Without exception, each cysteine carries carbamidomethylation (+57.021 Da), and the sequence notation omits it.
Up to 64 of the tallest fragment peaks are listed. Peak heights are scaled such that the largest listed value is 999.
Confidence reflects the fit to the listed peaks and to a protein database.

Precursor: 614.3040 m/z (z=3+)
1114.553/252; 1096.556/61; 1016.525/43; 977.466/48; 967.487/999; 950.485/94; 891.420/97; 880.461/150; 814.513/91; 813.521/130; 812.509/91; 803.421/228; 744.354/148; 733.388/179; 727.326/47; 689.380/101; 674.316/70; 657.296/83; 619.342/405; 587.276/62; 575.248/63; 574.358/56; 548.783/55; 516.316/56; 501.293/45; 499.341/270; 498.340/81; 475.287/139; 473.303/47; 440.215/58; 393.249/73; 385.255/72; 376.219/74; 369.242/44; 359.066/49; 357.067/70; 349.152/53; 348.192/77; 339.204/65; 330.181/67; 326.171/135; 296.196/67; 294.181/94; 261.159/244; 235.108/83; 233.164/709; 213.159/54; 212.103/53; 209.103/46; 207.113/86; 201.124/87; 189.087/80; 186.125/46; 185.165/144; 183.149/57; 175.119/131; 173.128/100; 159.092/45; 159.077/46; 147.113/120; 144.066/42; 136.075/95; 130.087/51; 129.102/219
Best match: DTGKVDQFFNDVVSAAK
How sure: 0.90
Other possibilities: none found
Mods: none
Chemical formula: C81H125N21O28
Error: -5.5 ppm
Explained intensity: 20%
Species: Bacillus atrophaeus
Neutral mass: 1839.890 Da
Peak annotations:
147.11	y1
376.22	y4
475.29	y5
574.36	y6
689.38	y7
803.42	y8
950.49	y9
744.35	b7
891.42	b8
129.10	y1-H2O
130.09	y1-NH3
201.12	y2-NH3
727.33	b7-NH3
189.09	a2

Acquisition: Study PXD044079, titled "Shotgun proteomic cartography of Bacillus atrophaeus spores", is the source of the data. Derived from Bacillus atrophaeus ATCC 9372. Recorded for this sample: strain: ATCC 9372; material: spores; extract: SDS-PAGE single band, trypsin digest. Digested with trypsin. The peptides were measured on Q Exactive HF.